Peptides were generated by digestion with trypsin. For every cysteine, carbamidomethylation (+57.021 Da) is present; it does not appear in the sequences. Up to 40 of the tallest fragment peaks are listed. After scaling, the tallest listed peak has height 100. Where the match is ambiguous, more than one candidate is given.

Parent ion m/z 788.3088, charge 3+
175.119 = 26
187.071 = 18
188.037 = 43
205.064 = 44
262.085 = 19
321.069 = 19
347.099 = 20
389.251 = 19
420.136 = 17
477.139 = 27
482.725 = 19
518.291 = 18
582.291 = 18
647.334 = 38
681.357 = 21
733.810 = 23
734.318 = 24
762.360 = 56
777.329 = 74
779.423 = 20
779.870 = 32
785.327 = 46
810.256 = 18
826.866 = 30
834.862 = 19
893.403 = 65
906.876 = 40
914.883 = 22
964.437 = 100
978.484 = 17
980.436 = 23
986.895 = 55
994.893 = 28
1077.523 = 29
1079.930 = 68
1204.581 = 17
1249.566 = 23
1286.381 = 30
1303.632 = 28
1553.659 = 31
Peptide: GM[Oxidation]GECCVSGCGDIAMDEENKK
Posterior probability: 99%
Chemical formula: C89H147N27O38S5 | Error: +1.8 ppm | Matched intensity: 70% | Cleavages seen: 15 of 20 | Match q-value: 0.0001 | Precursor neutral mass: 2361.905 Da
Ion assignments:
964.437 → y8
777.329 → y14^2
1079.930 → y19^2
893.403 → y7
762.360 → y6
986.895 → y17^2
205.064 → b2
906.876 → y16^2
647.334 → y5
1553.659 → y14
1286.381 → b12
826.866 → y15^2
1077.523 → y9
734.318 → y13^2 iso1
1249.566 → y11
733.810 → y13^2
347.099 → int(GEC)
389.251 → y3
262.085 → b3
482.725 → y8^2
321.069 → int(CC)
518.291 → y4
187.071 → int(GE)
810.256 → b7
420.136 → int(CCV)